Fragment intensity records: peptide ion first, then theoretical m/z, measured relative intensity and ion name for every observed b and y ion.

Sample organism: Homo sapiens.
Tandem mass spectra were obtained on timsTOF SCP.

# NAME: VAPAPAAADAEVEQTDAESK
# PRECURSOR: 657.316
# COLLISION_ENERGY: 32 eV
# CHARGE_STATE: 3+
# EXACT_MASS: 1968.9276
234.145|402 y2
339.203|414 b4
434.225|487 y4
503.738|128 y9²⁺
507.293|810 b6
549.251|420 y5
568.259|353 y10²⁺
578.330|372 b7
649.367|79 b8
650.299|999 y6
732.328|536 y14²⁺
764.394|500 b9
778.358|445 y7
816.373|713 y16²⁺
835.431|493 b10
851.892|286 y17²⁺
900.418|725 y18²⁺
907.400|146 y8
964.473|140 b11
1006.469|481 y9
$$$$

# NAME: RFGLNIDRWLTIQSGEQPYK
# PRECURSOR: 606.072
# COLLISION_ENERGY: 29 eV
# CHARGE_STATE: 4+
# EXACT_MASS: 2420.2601
304.177|470 b2
361.198|435 b3
407.229|475 y3
468.725|297 y8²⁺
474.282|386 b4
535.287|282 y4
588.325|124 b5
636.354|623 b10²⁺
686.878|999 b11²⁺
701.409|148 b6
721.352|500 y6
743.420|406 b12²⁺
803.423|208 y13²⁺
807.449|272 b13²⁺
808.384|480 y7
936.442|124 y8
1049.526|400 y9
$$$$

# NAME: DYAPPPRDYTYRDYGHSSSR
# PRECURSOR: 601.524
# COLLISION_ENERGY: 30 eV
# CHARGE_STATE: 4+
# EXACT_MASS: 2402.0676
279.098|907 b2
350.135|630 b3
630.295|999 y6
664.803|761 y11²⁺
746.334|200 y12²⁺
908.386|500 y8
984.437|776 b16²⁺
$$$$

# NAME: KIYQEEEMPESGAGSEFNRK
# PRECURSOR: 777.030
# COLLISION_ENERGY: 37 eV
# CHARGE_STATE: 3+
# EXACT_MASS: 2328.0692
390.704|820 y6²⁺
405.250|219 b3
417.257|595 y3
419.214|808 y7²⁺
454.733|751 y8²⁺
460.722|843 b7²⁺
483.244|531 y9²⁺
526.242|618 b8²⁺
526.760|907 y10²⁺
533.308|519 b4
564.325|525 y4
639.290|485 b10²⁺
639.807|739 y12²⁺
662.351|525 b5
693.368|410 y5
705.328|393 y13²⁺
746.835|473 b13²⁺
769.849|999 y14²⁺
780.400|352 y6
791.393|421 b6
818.862|710 b15²⁺
834.370|323 y15²⁺
837.421|600 y7
898.891|549 y16²⁺
908.458|450 y8
920.436|641 b7
962.921|704 y17²⁺
965.480|341 y9
1044.452|670 y18²⁺
1051.476|676 b8
1052.512|271 y10
1100.994|779 y19²⁺
1181.555|566 y11
1278.607|266 y12
$$$$

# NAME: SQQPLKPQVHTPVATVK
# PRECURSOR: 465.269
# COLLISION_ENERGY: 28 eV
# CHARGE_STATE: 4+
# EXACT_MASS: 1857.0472
344.156|437 b3
390.224|348 b7²⁺
418.266|999 y4
441.209|235 b4
476.285|453 y9²⁺
517.334|403 y5
554.293|311 b5
572.317|38 b10²⁺
588.840|428 y11²⁺
614.387|357 y6
652.888|491 y12²⁺
715.435|340 y7
756.420|403 b14²⁺
852.494|327 y8
$$$$

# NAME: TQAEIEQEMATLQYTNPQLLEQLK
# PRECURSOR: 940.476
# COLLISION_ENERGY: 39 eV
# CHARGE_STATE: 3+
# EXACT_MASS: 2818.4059
230.114|504 b2
260.197|325 y2
301.151|490 b3
388.255|390 y3
430.193|500 b4
484.792|999 y8²⁺
517.298|475 y4
541.814|495 y9²⁺
543.277|465 b5
592.338|465 y10²⁺
630.382|450 y5
672.320|340 b6
673.869|814 y11²⁺
737.899|609 y12²⁺
743.466|390 y6
800.378|500 b7
871.525|415 y7
929.421|370 b8
946.003|430 y16²⁺
968.578|485 y8
1010.525|475 y17²⁺
1060.462|250 b9
1082.620|415 y9
1131.499|365 b10
1139.075|350 y19²⁺
1183.668|579 y10
1232.546|240 b11
1346.731|265 y11
$$$$

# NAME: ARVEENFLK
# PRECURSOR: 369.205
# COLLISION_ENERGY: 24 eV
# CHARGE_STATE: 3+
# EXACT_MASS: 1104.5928
228.146|999 b2
260.197|687 y2
327.214|926 b3
407.265|884 y3
456.257|687 b4
521.308|624 y4
585.299|853 b5
650.351|697 y5
699.342|968 b6
$$$$

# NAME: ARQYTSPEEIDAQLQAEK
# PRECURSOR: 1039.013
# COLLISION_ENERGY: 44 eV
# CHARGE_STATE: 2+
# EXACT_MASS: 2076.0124
347.193|150 y3
475.251|408 y4
588.335|143 y5
620.315|190 b5
787.431|320 y7
902.458|999 y8
1175.569|462 b10
$$$$

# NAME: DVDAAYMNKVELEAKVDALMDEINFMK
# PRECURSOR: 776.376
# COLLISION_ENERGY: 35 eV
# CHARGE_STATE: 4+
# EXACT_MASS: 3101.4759
330.130|999 b3
472.204|164 b5
554.261|467 b10²⁺
775.364|795 b14²⁺
781.391|189 y6
877.429|229 y15²⁺
880.351|259 b8
896.418|581 y7
998.492|522 y17²⁺
1140.543|45 y9
$$$$

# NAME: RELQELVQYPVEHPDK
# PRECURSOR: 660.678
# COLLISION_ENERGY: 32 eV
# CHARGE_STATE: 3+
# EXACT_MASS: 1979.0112
359.193|999 y3
399.235|580 b3
411.211|830 y7²⁺
492.743|865 y8²⁺
496.251|250 y4
527.294|473 b4
625.294|874 y5
628.835|294 b10²⁺
656.336|785 b5
724.362|901 y6
769.420|535 b6
821.415|865 y7
868.489|508 b7
984.479|384 y8
996.547|178 b8
$$$$

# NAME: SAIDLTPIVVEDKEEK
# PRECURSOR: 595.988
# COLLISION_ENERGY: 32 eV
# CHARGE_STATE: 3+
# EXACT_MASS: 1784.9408
387.187|582 b4
488.253|589 y8²⁺
533.293|676 y4
593.322|783 y10²⁺
643.846|999 y11²⁺
648.320|719 y5
700.388|474 y12²⁺
777.362|302 y6
814.443|941 y14²⁺
849.962|733 y15²⁺
876.431|625 y7
975.499|431 y8
1009.593|381 b10
1088.583|129 y9
1185.636|582 y10
$$$$